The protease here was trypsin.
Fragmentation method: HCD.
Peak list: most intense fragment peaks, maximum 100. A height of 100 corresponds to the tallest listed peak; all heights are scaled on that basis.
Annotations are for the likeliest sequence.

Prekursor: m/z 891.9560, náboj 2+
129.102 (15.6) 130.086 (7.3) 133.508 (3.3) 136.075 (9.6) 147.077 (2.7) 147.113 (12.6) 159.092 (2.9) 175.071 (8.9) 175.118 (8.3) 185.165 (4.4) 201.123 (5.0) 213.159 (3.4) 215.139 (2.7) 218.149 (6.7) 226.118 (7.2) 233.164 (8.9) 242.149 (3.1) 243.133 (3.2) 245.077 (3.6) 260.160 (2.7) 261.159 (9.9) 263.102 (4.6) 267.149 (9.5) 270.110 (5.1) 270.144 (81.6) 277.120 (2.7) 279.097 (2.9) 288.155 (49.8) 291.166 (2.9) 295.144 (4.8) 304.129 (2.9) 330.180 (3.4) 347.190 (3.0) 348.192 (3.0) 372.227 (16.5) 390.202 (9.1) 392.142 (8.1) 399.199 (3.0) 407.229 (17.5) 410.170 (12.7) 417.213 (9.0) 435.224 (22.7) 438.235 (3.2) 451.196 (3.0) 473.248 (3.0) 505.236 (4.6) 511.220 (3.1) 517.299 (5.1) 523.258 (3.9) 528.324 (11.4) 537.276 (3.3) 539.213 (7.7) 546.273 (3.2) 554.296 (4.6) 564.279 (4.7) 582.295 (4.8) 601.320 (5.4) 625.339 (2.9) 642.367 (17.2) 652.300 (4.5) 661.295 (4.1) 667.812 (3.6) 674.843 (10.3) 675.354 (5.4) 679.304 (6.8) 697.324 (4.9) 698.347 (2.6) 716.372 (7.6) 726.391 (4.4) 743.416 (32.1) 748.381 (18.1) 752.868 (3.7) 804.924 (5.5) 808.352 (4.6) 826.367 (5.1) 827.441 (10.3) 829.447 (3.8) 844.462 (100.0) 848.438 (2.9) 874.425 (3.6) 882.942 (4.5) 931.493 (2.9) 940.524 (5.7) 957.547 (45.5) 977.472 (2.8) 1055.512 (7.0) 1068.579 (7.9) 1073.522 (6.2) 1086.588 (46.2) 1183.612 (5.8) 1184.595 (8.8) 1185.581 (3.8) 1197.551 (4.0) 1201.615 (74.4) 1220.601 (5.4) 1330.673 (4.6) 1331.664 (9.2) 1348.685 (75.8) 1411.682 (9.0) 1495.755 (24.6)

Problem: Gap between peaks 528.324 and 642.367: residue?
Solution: It works out to 114.043, which fits asparagine (N) (residue mass 114.043).

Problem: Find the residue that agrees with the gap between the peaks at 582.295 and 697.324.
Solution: Observed difference: 115.029. Matching residue: aspartate (D). Residue mass: 115.027.

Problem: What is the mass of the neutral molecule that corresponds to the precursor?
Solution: The expression (m/z − 1.00728) × 2 evaluates to 1781.897 Da.

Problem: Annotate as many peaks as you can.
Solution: y1 at 147.113 | y3 at 372.227 | y4 at 528.324 | y5 at 642.367 | y6 at 743.416 | y7 at 844.462 | y8 at 957.547 | y9 at 1086.588 | y10 at 1201.615 | y11 at 1348.685 | y11^2 at 674.843 | y12 at 1495.755 | y12^2 at 748.381 | y13^2 at 804.924 | y14^2 at 848.438 | b2 at 175.071 | b3 at 288.155 | b4 at 435.224 | b5 at 582.295 | b6 at 697.324 | b7 at 826.367 | b12 at 1411.682 | y1-H2O at 129.102 | y1-NH3 at 130.086 | y5-NH3 at 625.339 | y6-NH3 at 726.391 | y7-NH3 at 827.441 | y8-NH3 at 940.524 | y9-H2O at 1068.579 | y10-H2O at 1183.612 | y10-NH3 at 1184.595 | y11-H2O at 1330.673 | y11-NH3 at 1331.664 | b3-H2O at 270.144 | b4-H2O at 417.213 | b5-H2O at 564.279 | b6-H2O at 679.304 | b7-H2O at 808.352 | a2 at 147.077 | a3 at 260.160 | a4 at 407.229 | a5 at 554.296 | p-H2O^2 at 882.942 | int SL at 201.123 | int IT at 215.139 | int PQ at 226.118 | int LF-CO at 233.164 | int EI at 243.133 | int DE at 245.077 | int LF at 261.159 | int FD at 263.102 | int FF-CO at 267.149 | int FF at 295.144 | int SLF-H2O at 330.180 | int SLF at 348.192 | int FDE at 392.142 | int FFD at 410.170 | int TTNR at 473.248 | int LFFD at 523.258 | int FFDE at 539.213

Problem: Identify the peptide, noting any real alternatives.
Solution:
1. SSLFFDEITTNRPQK [99%]

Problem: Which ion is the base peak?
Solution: m/z 844.462 corresponds to y7, i.e. the last 7 residues (TTNRPQK), charge 1+.

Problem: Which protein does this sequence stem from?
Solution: Large ribosomal subunit protein uL2m (rpl2, G9FI66, Phaeocystis antarctica), residues 17 to 31 (shared; other genes: 1).

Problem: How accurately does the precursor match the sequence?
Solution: The theoretical value, m/z 891.9547, yields a relative error of +1.5 ppm.

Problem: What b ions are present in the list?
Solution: b2, b3, b4, b5, b6, b7 and b12.